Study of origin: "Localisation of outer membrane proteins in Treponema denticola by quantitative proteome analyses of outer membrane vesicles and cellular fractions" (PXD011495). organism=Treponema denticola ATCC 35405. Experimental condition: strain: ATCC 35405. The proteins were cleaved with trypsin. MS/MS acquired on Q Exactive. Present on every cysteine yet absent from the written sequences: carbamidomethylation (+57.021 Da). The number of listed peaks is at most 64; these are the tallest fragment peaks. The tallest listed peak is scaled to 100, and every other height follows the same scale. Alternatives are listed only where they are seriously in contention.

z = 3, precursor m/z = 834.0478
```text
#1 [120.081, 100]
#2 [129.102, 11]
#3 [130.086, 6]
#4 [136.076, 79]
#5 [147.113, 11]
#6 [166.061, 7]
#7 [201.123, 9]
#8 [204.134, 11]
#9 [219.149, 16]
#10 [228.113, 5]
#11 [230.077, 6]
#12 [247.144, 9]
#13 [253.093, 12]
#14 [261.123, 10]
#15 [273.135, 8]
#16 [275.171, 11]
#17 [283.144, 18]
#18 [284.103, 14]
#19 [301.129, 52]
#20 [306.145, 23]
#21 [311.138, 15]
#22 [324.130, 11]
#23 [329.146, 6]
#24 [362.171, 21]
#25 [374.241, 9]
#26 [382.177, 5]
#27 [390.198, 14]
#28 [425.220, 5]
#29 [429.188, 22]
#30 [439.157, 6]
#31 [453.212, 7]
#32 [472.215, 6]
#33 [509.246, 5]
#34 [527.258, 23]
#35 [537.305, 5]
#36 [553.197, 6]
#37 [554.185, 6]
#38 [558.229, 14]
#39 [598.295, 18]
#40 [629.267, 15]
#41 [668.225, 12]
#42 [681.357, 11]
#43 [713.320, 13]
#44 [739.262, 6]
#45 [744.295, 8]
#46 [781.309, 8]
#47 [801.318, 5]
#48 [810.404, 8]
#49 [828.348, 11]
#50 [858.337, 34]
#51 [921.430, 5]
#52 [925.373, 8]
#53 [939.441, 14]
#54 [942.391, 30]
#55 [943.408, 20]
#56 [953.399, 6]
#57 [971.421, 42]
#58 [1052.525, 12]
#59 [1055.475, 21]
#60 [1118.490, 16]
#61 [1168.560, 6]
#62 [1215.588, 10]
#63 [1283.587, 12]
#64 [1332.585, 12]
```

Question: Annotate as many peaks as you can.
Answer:
  120.081 F immonium
  129.102 y1-18
  130.086 y1-17
  136.076 Y immonium
  147.113 y1
  204.134 y2
  219.149 internal-FV-28
  230.077 internal-ND
  247.144 internal-FV
  253.093 internal-HD
  273.135 a2
  275.171 y3
  301.129 b2
  324.130 internal-DAH
  329.146 internal-QEA
  362.171 internal-FVD
  390.198 y4
  429.188 b3
  439.157 internal-DDAH
  509.246 y5-18
  527.258 y5
  558.229 b4
  598.295 y6
  629.267 b5
  713.320 y7
  744.295 b6
  801.318 b7
  828.348 y8
  858.337 b8
  925.373 y9-17
  942.391 y9
  943.408 b17-17^2+
  971.421 b9
  1055.475 y10
  1118.490 b10
  1168.560 y11
  1283.587 y12
  1332.585 b12

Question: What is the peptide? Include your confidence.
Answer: YHQEAN(+0.98)GGIFVDIINDDAHDAGK (near certain, 99%)

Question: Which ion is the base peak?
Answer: The ion observed at m/z 120.081 is F immonium. It represents the immonium ion of phenylalanine.